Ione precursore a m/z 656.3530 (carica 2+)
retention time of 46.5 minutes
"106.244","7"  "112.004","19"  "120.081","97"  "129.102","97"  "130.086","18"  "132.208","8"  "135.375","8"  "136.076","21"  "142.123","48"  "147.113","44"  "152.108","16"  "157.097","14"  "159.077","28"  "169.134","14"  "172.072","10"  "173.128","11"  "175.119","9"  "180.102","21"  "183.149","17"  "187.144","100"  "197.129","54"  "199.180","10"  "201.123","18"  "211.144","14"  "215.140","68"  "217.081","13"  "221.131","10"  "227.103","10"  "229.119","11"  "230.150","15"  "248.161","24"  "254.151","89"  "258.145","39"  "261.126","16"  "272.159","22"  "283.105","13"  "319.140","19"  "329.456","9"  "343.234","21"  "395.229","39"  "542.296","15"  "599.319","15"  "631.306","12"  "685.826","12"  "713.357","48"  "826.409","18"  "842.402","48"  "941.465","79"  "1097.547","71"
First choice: ITGVVENGFFTK (almost certain, 99%)
Theoretical neutral mass: 1310.6871 Da; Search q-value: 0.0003; Protein match: Ribose-5-phosphate isomerase A (rpiA, S6A8V6); Protein positions: 215-226; Neutral mass: 1310.691 Da
Interpreted peaks:
y1	147.113
y2	248.161
y3	395.229
y4	542.296
y5	599.319
y6	713.357
y7	842.402
y8	941.465
y10	1097.547
b2	215.140
b3	272.159
y1-H2O	129.102
y1-NH3	130.086
y2-H2O	230.150
b2-H2O	197.129
b3-H2O	254.151
a2	187.144
internal GV	157.097
internal TG	159.077
internal NG	172.072
internal VE-CO	201.123
internal VE	229.119
internal TGV	258.145
internal NGF	319.140
F immonium	120.081

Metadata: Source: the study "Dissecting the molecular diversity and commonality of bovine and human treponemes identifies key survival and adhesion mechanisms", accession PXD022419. Cleavage enzyme: trypsin. The mass spectrometer used for acquisition was Q Exactive.